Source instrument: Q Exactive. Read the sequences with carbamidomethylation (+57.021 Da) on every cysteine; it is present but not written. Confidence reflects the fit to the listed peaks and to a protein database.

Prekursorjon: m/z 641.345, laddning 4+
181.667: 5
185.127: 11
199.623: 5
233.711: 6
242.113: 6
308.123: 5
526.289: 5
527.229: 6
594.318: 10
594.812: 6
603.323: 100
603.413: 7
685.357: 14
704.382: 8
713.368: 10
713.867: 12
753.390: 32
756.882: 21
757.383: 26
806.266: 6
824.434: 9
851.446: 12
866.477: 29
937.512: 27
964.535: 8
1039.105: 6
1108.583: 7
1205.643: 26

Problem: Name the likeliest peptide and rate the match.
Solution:
1. M(ox)IHELLLALSGYPGSIFTWNKR 0.99

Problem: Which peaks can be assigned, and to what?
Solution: y4 = 603.323; b6 = 753.390; b7 = 866.477; b8 = 937.512; y13 2+ isotope = 757.383; y10 = 1205.643; y13 2+ = 756.882; y12 2+ isotope = 713.867; y6 = 851.446; internal LA = 185.127; y10-H2O 2+ = 594.318; y12 2+ = 713.368; y7 = 964.535; y5 = 704.382; y9 = 1108.583; y10-NH3 2+ = 594.812; b4 = 527.229; internal PGS = 242.113; y8 2+ = 526.289; internal SGY = 308.123

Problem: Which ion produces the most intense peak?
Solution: m/z 603.323 is identified as y4, representing the last 4 residues (WNKR), charge 1+.

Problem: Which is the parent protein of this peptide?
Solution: Gamma-tubulin complex component 4 (TUBGCP4, Q9UGJ1), residues 1 to 22.

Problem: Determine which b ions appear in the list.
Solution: b4, b6, b7 and b8.